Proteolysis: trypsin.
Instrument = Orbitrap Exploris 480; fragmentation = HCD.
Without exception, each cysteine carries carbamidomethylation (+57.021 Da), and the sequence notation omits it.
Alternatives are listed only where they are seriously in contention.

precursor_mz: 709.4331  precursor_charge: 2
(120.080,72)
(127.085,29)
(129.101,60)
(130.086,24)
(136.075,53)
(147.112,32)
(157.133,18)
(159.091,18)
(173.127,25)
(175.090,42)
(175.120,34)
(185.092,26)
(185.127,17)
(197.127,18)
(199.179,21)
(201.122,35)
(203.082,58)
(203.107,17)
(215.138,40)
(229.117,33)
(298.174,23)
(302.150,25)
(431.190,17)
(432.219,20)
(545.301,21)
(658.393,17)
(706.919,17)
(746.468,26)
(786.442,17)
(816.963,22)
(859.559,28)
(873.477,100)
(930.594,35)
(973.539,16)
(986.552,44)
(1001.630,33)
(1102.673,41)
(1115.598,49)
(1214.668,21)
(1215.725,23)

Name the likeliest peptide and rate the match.
TTLTAAITKVLASK
Probability: 99%
Not ruled out: none

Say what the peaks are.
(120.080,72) ?
(127.085,29) ?
(129.101,60) y1-H2O+
(130.086,24) y1-NH3+
(136.075,53) ?
(147.112,32) y1+
(157.133,18) ?
(159.091,18) ?
(173.127,25) ?
(175.090,42) ?
(175.120,34) ?
(185.092,26) b2-H2O+
(185.127,17) ?
(197.127,18) ?
(199.179,21) ?
(201.122,35) ?
(203.082,58) ?
(203.107,17) b2+
(215.138,40) ?
(229.117,33) ?
(298.174,23) b3-H2O+
(302.150,25) ?
(431.190,17) ?
(432.219,20) ?
(545.301,21) ?
(658.393,17) ?
(706.919,17) ?
(746.468,26) y7+
(786.442,17) ?
(816.963,22) ?
(859.559,28) y8+
(873.477,100) ?
(930.594,35) y9+
(973.539,16) ?
(986.552,44) ?
(1001.630,33) y10+
(1102.673,41) y11+
(1115.598,49) ?
(1214.668,21) ?
(1215.725,23) ?
Another precursor seems to contribute: AMVEISQLLQER [z=2] - b2+ 203.082, b3+ 302.150, b4+ 431.190, y3+ 432.219, y4+ 545.301, y6+ 786.442, y7+ 873.477, y8+ 986.552, y9+ 1115.598, y10+ 1214.668